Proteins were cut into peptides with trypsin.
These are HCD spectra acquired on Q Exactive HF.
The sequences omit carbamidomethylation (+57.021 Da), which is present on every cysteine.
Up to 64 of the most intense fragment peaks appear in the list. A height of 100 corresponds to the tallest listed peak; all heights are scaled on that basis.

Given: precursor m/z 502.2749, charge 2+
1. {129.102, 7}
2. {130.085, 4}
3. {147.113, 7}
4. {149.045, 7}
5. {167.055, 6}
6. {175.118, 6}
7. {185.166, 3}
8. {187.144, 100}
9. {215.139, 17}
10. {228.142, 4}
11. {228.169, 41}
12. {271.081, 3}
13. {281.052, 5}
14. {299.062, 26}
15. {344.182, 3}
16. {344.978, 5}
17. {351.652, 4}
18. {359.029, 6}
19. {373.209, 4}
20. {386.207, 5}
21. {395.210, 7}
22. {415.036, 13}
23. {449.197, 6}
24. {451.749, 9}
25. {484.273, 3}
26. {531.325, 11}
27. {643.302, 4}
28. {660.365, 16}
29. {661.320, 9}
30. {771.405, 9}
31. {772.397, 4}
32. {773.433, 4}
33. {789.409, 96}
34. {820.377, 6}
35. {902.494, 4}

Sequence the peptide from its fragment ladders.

The precursor at m/z 502.2749, charge 2+, has a neutral mass of 1002.535 Da.

y ladder from the C-terminus, baseline water + proton = 19.018:
y1 147.113: +128.095 = K
y(n) 531.325: +384.212 = a gap that this step does not resolve
y(n) 660.365: +129.040 = E
y(n) 789.409: +129.044 = E
y(n) 902.494: +113.085 = L/I
From the final y ion to the whole peptide (MH+): 101.05 = T

b series, N-terminal residue first, counted from a proton (1.007):
b2 215.139: +214.132 = tentatively L/I + T, order unknown
b3 344.182: +129.043 = E

Sequence with mass gaps: TLEE{384.212}K. L = Leu or Ile.

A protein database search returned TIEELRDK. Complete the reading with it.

The gap of 384.212 is LRD, calculated 384.212.
Its calculated mass is 1002.535 Da, and the precursor gives 1002.535.

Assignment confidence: 99%
Peak labels: 147.11 is y1 +K; 531.33 is y4 +LRD; 660.37 is y5 +E; 789.41 is y6 +E; 395.21 is y6++; 902.49 is y7 +I; 451.75 is y7++; 215.14 is b2 +TI; 344.18 is b3 +E; 129.10 is y1-H2O; 130.09 is y1-NH3; 771.41 is y6-H2O; 386.21 is y6-H2O++; 187.14 is a2